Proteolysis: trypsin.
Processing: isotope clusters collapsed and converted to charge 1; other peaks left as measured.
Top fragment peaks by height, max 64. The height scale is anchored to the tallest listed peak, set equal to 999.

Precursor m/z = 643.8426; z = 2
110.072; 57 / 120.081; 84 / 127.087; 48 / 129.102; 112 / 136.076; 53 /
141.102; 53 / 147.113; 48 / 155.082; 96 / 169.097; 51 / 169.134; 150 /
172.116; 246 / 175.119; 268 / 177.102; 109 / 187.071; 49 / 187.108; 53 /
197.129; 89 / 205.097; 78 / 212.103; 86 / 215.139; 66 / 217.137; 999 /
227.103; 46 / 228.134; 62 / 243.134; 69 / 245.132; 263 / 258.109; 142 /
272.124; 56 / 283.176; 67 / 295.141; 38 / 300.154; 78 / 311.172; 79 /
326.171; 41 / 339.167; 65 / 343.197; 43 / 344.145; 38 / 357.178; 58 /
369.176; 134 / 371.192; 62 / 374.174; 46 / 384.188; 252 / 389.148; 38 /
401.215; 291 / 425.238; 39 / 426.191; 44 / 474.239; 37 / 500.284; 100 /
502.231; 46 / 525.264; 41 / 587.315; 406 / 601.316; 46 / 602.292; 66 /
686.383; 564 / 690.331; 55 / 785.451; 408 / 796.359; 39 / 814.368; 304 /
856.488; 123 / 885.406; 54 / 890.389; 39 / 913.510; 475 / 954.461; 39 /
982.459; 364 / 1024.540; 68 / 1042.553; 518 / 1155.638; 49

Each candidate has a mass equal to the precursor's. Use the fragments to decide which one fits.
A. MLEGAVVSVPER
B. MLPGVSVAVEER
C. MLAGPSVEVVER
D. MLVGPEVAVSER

MLEGAVVSVPER, choice A. Matching the b and y ions to the spectrum gives 13 for A, 4 for B, 4 for C and 5 for D.

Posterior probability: 99%
Assigned peaks: 175.119 y1, 401.215 y3, 500.284 y4, 587.315 y5, 686.383 y6, 785.451 y7, 856.488 y8, 913.510 y9, 1042.553 y10, 1155.638 y11, 245.132 b2, 374.174 b3, 502.231 b5, 384.188 y3-NH3, 1024.540 y10-H2O, 217.137 a2, 474.239 a5, 169.097 internal-VS-H2O, 169.134 internal-VP-CO, 187.071 internal-EG, 187.108 internal-VS, 197.129 internal-VP, 215.139 internal-LE-CO, 227.103 internal-PE, 228.134 internal-GAV, 243.134 internal-LE, 258.109 internal-EGA, 300.154 internal-LEG, 326.171 internal-VPE, 357.178 internal-EGAV, 371.192 internal-LEGA